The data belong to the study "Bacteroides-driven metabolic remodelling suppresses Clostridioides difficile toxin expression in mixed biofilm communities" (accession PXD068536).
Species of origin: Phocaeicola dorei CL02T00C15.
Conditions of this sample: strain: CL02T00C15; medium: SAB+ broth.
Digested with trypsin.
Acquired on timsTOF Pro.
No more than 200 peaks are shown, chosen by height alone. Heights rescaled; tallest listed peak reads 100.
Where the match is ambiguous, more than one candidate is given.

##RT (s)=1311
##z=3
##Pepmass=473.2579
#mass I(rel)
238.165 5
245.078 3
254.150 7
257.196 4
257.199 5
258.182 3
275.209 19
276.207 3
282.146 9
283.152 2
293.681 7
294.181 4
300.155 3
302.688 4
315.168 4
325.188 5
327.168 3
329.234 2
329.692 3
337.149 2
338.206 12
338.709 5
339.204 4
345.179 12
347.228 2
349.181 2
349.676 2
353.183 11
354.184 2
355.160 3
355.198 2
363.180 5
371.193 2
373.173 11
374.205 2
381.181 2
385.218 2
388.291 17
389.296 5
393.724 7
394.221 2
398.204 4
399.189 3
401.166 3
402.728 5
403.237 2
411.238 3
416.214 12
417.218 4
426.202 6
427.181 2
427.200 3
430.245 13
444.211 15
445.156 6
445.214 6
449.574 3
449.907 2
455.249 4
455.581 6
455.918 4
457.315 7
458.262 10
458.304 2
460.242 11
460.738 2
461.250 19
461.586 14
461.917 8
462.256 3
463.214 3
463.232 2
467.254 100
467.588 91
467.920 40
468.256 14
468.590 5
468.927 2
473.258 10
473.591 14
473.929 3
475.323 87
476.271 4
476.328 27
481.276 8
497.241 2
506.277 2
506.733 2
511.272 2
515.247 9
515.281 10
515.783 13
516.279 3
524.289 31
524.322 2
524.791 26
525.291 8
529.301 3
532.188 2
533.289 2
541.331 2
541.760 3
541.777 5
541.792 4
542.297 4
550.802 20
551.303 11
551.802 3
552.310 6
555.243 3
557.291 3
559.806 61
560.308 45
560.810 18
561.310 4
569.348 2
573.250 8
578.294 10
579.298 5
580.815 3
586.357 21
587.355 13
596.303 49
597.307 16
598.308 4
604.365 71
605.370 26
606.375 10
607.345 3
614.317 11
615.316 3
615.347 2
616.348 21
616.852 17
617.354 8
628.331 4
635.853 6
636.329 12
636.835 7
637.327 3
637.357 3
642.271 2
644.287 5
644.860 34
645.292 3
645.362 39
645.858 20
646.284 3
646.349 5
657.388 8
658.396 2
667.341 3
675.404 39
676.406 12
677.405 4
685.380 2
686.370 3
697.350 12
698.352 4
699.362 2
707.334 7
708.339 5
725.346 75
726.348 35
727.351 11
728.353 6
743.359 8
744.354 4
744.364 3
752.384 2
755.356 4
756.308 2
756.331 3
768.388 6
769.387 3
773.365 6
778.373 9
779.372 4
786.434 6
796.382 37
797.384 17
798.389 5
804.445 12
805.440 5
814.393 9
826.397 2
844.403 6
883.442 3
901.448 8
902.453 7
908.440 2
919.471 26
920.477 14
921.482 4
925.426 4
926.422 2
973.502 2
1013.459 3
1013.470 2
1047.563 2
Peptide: EGLAKDEAESLKK
Posterior probability: 99%
Close rivals: none
Modifications: none
Elemental formula: C60H104N16O23
Monoisotopic mass: 1416.7460 Da
Share of listed intensity explained: 79%
Bonds covered: 12 of 12
Protein: Large ribosomal subunit protein bL12 (rplL, A0A076IUH2)
Neutral mass: 1416.752 Da
Annotation:
m/z 238.165: y4²⁺
m/z 245.078: int. DE
m/z 257.196: y2-H2O
m/z 258.182: y2-NH3
m/z 275.209: y2
m/z 282.146: b3-H2O
m/z 283.152: b3-H2O+i
m/z 293.681: y5-H2O²⁺
m/z 294.181: y5-H2O²⁺+i
m/z 300.155: b3
m/z 302.688: y5²⁺
m/z 315.168: int. AKD
m/z 329.692: y6-NH3²⁺
m/z 338.206: y6²⁺
m/z 338.709: y6²⁺+i
m/z 353.183: b4-H2O
m/z 354.184: b4-H2O+i
m/z 355.160: int. KDE-H2O
m/z 363.180: b7-H2O²⁺
m/z 371.193: b4
m/z 373.173: int. KDE
m/z 388.291: y3
m/z 389.296: y3+i
m/z 393.724: y7-H2O²⁺
m/z 394.221: y7-H2O²⁺+i
m/z 399.189: b8-NH3²⁺
m/z 402.728: y7²⁺
m/z 430.245: y12³⁺
m/z 444.211: int. AKDE
m/z 445.156: int. DEAE
m/z 445.214: int. AKDE+i
m/z 457.315: y4-H2O
m/z 458.262: int. ESLK
m/z 458.304: y4-NH3
m/z 460.242: y8²⁺
m/z 463.214: b9-H2O²⁺
m/z 467.254: p-H2O³⁺
m/z 467.588: p-H2O³⁺+i
m/z 467.920: p-H2O³⁺+2i
m/z 468.256: p-H2O³⁺+3i
m/z 473.258: p³⁺
m/z 473.591: p³⁺+i
m/z 473.929: p³⁺+2i
m/z 475.323: y4
m/z 476.328: y4+i
m/z 481.276: b5-H2O
m/z 506.733: b10-H2O²⁺
m/z 515.281: y9-H2O²⁺
m/z 524.289: y9²⁺
m/z 524.791: y9²⁺+i
m/z 525.291: y9²⁺+2i
m/z 550.802: y10-H2O²⁺
m/z 551.303: y10-H2O²⁺+i
m/z 551.802: y10-H2O²⁺+2i
m/z 559.806: y10²⁺
m/z 560.308: y10²⁺+i
m/z 560.810: y10²⁺+2i
m/z 561.310: y10²⁺+3i
m/z 586.357: y5-H2O
m/z 587.355: y5-H2O+i
m/z 596.303: b6-H2O
m/z 597.307: b6-H2O+i
m/z 598.308: b6-H2O+2i
m/z 604.365: y5
m/z 605.370: y5+i
m/z 606.375: y5+2i
m/z 607.345: y11-H2O²⁺
m/z 614.317: b6
m/z 615.316: b6+i
m/z 616.348: y11²⁺
m/z 616.852: y11²⁺+i
m/z 617.354: y11²⁺+2i
m/z 635.853: y12-H2O²⁺
m/z 636.329: b12²⁺
m/z 636.835: b12²⁺+i
m/z 644.860: y12²⁺
m/z 645.362: y12²⁺+i
m/z 645.858: y12²⁺+2i
m/z 657.388: y6-H2O
m/z 658.396: y6-H2O+i
m/z 675.404: y6
m/z 676.406: y6+i
m/z 677.405: y6+2i
m/z 725.346: b7-H2O
m/z 726.348: b7-H2O+i
m/z 727.351: b7-H2O+2i
m/z 728.353: b7-H2O+3i
m/z 743.359: b7
m/z 744.364: b7+i
m/z 786.434: y7-H2O
m/z 796.382: b8-H2O
m/z 797.384: b8-H2O+i
m/z 798.389: b8-H2O+2i
m/z 804.445: y7
m/z 814.393: b8
m/z 919.471: y8
m/z 920.477: y8+i
m/z 921.482: y8+2i
m/z 925.426: b9-H2O
m/z 926.422: b9-H2O+i
m/z 1047.563: y9